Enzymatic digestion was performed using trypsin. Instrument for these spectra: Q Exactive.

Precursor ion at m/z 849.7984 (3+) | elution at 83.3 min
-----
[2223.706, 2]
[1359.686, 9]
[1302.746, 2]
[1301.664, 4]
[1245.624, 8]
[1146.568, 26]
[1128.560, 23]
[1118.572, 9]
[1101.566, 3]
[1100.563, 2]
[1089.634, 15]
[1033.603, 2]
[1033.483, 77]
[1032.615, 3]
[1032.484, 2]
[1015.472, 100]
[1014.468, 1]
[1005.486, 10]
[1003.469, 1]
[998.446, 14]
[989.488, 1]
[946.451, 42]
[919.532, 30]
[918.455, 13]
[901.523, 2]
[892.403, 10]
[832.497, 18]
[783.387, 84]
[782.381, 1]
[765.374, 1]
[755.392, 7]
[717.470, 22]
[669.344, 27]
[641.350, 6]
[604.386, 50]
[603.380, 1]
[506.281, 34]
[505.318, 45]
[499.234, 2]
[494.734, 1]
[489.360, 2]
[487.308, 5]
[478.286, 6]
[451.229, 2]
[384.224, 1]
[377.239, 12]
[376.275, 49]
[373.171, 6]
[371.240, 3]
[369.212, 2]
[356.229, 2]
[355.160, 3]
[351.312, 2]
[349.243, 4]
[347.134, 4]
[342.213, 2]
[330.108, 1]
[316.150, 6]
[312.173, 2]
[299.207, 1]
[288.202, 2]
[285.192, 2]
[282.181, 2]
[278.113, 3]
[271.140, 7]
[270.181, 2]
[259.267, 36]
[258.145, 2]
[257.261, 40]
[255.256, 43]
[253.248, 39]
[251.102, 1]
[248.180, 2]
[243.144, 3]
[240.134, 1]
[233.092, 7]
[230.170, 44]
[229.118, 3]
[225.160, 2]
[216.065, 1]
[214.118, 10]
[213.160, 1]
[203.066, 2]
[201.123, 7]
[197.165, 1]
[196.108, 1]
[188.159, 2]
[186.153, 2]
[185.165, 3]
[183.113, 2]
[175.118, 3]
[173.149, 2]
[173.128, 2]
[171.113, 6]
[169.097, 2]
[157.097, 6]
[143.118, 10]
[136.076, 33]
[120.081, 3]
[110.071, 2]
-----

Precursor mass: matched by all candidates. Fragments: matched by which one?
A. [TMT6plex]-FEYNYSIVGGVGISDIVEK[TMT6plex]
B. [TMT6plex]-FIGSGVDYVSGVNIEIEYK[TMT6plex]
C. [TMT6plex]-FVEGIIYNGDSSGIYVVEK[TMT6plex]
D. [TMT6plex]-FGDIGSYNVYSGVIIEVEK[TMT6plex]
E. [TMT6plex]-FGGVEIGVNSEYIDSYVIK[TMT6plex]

Answer: A

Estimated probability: 0.99
What each peak is: 1015.472 b6-H2O, 783.387 b4, 1033.483 b6, 604.386 y3, 376.275 y1, 505.318 y2, 230.170 tag ion, 946.451 b5, 506.281 b2, 136.076 Y immonium, 919.532 y6, 669.344 b3, 1146.568 b7, 1128.560 b7-H2O, 717.470 y4, 832.497 y5, 1089.634 y8, 918.455 a5, 377.239 b1, 1005.486 a6, 143.118 GI-CO internal, 214.118 VGG internal, 1359.686 b10, 1118.572 a7, 1245.624 b8, 755.392 a4, 271.140 GGVG internal, 233.092 YS-H2O internal, 201.123 SI internal, 316.150 ISD internal, 641.350 a3, 157.097 VG internal, 373.171 GISD internal, 478.286 a2, 171.113 GI internal, 487.308 y2-H2O, 349.243 a1, 120.081 F immonium, 229.118 DI internal, 185.165 IV-CO internal, 1032.615 y7, 278.113 YN internal, 258.145 GIS internal, 1302.746 y11, 901.523 y6-H2O, 173.128 SI-CO internal, 203.066 SD internal, 183.113 SI-H2O internal, 270.181 IVG internal, 213.160 IV internal, 251.102 YS internal, 240.134 GIS-H2O internal, 765.374 b4-H2O